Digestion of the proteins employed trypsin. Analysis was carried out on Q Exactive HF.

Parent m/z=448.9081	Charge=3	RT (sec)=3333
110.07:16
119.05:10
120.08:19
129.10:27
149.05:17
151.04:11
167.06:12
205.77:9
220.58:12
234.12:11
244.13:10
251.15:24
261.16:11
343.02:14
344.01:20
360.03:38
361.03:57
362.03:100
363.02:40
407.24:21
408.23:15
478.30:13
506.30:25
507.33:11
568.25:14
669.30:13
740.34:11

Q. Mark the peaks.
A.
ion	m/z
y(2) +NK	261.16
y(4) +C[+57.0215]F	568.25
y(5) +T	669.30
y(6) +A	740.34
b(2) +LH	251.15
b(4) +VG	407.24
b(5) +V	506.30
y(1)-18	129.10
y(2)-17	244.13
immonium H	110.07
immonium F	120.08

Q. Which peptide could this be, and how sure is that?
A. LHVGVVATC[+57.0215]FNK
Confidence: 99%

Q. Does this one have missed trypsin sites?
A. No missed cleavages.

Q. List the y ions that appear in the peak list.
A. y2, y4, y5 and y6.